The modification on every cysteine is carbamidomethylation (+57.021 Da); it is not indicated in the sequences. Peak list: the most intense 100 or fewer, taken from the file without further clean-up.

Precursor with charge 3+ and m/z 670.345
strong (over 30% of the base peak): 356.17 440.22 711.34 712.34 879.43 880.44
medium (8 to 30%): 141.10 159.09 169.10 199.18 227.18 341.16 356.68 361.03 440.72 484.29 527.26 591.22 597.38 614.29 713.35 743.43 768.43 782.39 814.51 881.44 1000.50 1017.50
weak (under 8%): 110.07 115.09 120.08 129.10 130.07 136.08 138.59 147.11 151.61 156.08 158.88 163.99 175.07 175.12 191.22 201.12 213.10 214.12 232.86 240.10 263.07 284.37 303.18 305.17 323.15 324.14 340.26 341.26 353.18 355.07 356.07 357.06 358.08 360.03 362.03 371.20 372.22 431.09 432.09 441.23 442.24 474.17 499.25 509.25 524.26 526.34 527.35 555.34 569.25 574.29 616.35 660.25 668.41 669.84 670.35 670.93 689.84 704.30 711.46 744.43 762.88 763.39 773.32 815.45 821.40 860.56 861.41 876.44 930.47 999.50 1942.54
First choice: LIIWAAM(+15.99)DSIPAPSSVQGH
ID confidence: 99%
PTMs: oxidation on M7
Matched intensity: 73%
Cleavages seen: 17 of 18
From protein: RNA polymerase II elongation factor ELL3 (ELL3, Q9HB65)
Measured neutral mass: 2008.013 Da
Residues whose order the peaks leave open: none
Explained peaks: 156.08 is y1 +H | 213.10 is y2 +G | 341.16 is y3 +Q | 440.22 is y4 +V | 527.26 is y5 +S | 614.29 is y6 +S | 711.34 is y7 +P | 356.17 is y7++ | 782.39 is y8 +A | 879.43 is y9 +P | 227.18 is b2 +LI | 340.26 is b3 +I | 526.34 is b4 +W | 597.38 is b5 +A | 668.41 is b6 +A | 815.45 is b7 +M(+15.99) | 930.47 is b8 +D | 1017.50 is b9 +S | 323.15 is y3-H2O | 324.14 is y3-NH3 | 509.25 is y5-H2O | 861.41 is y9-H2O | 999.50 is b9-H2O | 199.18 is a2 | 670.35 is precursor+++ | 141.10 is int PA-CO | 169.10 is int PA | 175.07 is int SS | 201.12 is int SI | 263.07 is int M(+15.99)D | 353.18 is int PAPS | 442.24 is int IWAA | 484.29 is int IIWA | 499.25 is int PSSVQ | 110.07 is Imm-H | 159.09 is Imm-W | 356.68 is y7++ isotope | 441.23 is y4 isotope | 712.34 is y7 isotope | 713.35 is y7 2nd isotope | 880.44 is y9 isotope | 881.44 is y9 2nd isotope

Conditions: The biological material was derived from Homo sapiens. MS/MS fragmentation: HCD.